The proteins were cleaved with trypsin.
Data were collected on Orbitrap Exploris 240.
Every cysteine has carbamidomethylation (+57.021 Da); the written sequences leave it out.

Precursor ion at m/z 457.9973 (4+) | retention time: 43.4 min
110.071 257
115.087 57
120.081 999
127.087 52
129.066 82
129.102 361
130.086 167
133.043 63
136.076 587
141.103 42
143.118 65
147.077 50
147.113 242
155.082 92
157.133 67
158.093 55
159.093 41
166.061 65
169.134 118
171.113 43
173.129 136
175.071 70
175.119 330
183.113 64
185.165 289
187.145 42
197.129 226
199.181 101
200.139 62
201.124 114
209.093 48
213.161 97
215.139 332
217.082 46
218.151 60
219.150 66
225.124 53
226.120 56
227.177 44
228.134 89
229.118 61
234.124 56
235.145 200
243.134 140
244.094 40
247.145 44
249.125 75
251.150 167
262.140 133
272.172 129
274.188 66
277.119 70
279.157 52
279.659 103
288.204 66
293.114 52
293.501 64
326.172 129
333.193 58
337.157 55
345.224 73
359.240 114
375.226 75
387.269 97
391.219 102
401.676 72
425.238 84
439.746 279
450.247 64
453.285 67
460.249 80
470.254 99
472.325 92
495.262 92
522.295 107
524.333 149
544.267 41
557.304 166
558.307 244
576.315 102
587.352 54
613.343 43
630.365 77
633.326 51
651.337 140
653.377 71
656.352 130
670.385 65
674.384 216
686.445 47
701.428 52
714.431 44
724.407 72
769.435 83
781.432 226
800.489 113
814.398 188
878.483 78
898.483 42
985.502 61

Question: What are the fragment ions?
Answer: 110.071 is imm(H); 120.081 is imm(F); 158.093 is y1-NH3; 175.119 is y1; 226.120 is internal-PGA; 251.150 is b2; 274.188 is y2; 279.659 is b5-H2O++; 293.501 is y8+++; 326.172 is internal-PVE; 387.269 is y3; 391.219 is y7++; 425.238 is internal-PVEV; 439.746 is y8++; 495.262 is y9-H2O++; 524.333 is y4; 558.307 is b5-H2O; 576.315 is b5; 653.377 is y5; 724.407 is y6; 781.432 is y7; 878.483 is y8

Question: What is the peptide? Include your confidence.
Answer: {"IHPVEVFEPGAEHIVR": 0.99}
Looks chimeric with: VLSSSEISVHWK, 3+, precursor 457.91. Ions: 147.113 is y1; 213.161 is b2; 333.193 is y2; 470.254 is y3; 656.352 is y5; 769.435 is y6; 898.483 is y7